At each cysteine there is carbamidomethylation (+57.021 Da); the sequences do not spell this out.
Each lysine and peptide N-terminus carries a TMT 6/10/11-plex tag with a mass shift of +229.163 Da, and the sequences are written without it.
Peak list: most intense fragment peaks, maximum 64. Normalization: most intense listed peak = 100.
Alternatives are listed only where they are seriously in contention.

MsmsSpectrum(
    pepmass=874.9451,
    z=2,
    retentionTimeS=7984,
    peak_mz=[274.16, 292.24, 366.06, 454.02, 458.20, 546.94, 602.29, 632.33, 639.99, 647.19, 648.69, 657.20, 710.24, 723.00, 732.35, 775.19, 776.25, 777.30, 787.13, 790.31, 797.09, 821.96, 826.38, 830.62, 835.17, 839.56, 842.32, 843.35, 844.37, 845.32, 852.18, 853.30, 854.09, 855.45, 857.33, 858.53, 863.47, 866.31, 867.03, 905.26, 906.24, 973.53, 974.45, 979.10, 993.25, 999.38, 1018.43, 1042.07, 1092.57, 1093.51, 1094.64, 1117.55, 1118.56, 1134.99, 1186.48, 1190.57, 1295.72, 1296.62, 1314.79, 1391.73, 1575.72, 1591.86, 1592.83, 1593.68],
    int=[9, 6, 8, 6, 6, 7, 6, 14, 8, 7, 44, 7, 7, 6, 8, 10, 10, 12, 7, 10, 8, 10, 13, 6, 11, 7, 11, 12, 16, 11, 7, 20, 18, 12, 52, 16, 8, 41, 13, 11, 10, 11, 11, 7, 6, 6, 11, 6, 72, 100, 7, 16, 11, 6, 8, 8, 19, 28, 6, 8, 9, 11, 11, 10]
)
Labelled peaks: {"y5": 632.33, "b4": 647.19, "y7-H2O": 826.38, "y7": 844.37, "y7 isotope": 845.32, "precursor-H2O++": 866.31, "b6": 905.26, "y8": 973.53, "b7": 1018.43, "b8": 1117.55, "b8 isotope": 1118.56, "b9-H2O": 1186.48}
Hits: {"ENSSEELVSQLER": "90%"}
Formula: C69[13C]4H122N19[15N]O29
Theoretical neutral mass: 1747.8791 Da
Share of listed intensity explained: 19%
Bonds covered: 5 of 12
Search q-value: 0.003
Species: Rattus norvegicus
Neutral mass: 1747.876 Da

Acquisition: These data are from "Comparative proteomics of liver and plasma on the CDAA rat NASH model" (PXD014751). The biological material was derived from Rattus norvegicus. Conditions of this sample: strain: Han Wistar (RjHan:WI); time: 12 weeks on diet; diet: CDAA and CSAA animals mixed in one TMT plex. Enzyme: trypsin. Mass spectrometer Orbitrap Fusion Lumos, fragmentation CID. Fragments were measured at unit resolution, so match them within 0.5 m/z.